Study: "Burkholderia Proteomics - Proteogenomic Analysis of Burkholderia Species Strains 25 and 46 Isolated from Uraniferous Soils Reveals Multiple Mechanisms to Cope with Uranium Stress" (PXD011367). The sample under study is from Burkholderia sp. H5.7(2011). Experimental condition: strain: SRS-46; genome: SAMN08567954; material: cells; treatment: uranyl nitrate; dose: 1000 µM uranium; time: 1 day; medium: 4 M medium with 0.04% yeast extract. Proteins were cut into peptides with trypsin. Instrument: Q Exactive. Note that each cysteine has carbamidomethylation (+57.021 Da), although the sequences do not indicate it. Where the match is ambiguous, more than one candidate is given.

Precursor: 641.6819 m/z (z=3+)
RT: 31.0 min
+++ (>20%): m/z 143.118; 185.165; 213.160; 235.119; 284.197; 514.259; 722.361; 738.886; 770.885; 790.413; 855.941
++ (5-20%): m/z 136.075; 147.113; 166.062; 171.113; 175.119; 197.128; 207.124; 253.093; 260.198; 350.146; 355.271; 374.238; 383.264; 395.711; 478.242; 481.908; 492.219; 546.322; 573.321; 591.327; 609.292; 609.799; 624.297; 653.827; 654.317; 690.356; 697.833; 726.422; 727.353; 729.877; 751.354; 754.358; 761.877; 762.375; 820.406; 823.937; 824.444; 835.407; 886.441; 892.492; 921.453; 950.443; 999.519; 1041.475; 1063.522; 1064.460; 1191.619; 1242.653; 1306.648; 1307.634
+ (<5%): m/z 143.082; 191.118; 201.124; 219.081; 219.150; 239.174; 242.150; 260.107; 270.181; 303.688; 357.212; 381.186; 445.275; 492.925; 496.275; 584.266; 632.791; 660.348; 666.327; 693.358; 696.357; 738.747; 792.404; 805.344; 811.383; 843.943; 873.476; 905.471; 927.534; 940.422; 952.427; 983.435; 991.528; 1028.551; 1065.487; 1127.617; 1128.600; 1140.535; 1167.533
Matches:
* LVAVPHDK[Methyl]VCPM[Oxidation]TANLK (prob. 50%)
* LVAVPHD[Methyl]KVCPM[Oxidation]TANLK (prob. 25%)
The fragments leave the site open.
Observed mass: 1922.024 Da
Fragment assignments, assuming the first:
y13++: 770.89
b3+: 284.20
a2+: 185.17
b2+: 213.16
y13-CH4SO++: 738.89
internal-PH: 235.12
y12++: 722.36
y7+: 790.41
internal-VA-CO: 143.12
y15++: 855.94
y8+: 950.44
internal-PHDK[Methyl]VC: 751.35
a4+: 355.27
internal-PHD: 350.15
internal-PHDK[Methyl]V: 591.33
y12-CH4SO++: 690.36
y11+: 1306.65
y1+: 147.11
y15-CH4SO++ isotope: 824.44
y13-NH3++: 762.38
internal-VA: 171.11
y15-CH4SO++: 823.94
y13-H2O++: 761.88
y8-CH4SO+: 886.44
y2+: 260.20
y11-CH4SO+: 1242.65
y10+: 1191.62
y3+: 374.24
y11++: 653.83
internal-PH-CO: 207.12
y5+: 546.32
b4+: 383.26
y14++: 820.41
internal-HD: 253.09
y7++: 395.71
internal-VP: 197.13
y10-CH4SO+: 1127.62
y16++: 905.47
y4+: 445.28
internal-VAV: 270.18
internal-VC: 260.11
y6+: 693.36
y3-NH3+: 357.21
y16-CH4SO++: 873.48